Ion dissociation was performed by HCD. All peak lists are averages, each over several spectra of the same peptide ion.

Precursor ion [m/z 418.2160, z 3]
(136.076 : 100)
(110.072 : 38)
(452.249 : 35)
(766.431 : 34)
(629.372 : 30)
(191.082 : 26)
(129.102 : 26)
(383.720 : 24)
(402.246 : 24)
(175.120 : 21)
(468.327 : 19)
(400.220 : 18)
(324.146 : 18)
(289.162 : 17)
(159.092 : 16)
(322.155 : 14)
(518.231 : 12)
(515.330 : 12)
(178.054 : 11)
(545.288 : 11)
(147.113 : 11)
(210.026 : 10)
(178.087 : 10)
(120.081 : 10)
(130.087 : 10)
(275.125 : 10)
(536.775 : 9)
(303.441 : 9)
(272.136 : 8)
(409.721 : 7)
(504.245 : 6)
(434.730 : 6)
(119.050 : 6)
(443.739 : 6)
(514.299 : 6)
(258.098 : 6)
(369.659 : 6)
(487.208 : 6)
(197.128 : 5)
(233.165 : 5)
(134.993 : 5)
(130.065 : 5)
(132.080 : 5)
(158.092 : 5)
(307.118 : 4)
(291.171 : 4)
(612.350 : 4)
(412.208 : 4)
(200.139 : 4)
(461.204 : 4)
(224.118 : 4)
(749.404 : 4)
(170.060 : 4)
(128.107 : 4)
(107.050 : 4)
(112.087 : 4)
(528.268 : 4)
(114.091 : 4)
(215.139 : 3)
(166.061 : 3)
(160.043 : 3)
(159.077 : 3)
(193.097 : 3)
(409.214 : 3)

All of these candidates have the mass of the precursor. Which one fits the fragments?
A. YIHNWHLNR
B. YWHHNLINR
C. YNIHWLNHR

The answer is B.

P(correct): 0.99
Peak labels: 110.07 = immonium H, 112.09 = immonium R-NH3, 136.08 = immonium Y, 158.09 = y1-NH3, 159.09 = immonium W, 175.12 = y1, 272.14 = y2-NH3, 275.13 = internal HH, 289.16 = y2, 322.16 = a2, 324.15 = internal WH, 369.66 = b5++, 383.72 = y6++, 402.25 = y3, 412.21 = prec-H2O+++, 443.74 = y7-NH3++, 452.25 = y7++, 461.20 = internal WHH, 487.21 = b3, 515.33 = y4, 536.78 = y8-NH3++, 545.29 = y8++, 612.35 = y5-NH3, 629.37 = y5, 749.40 = y6-NH3, 766.43 = y6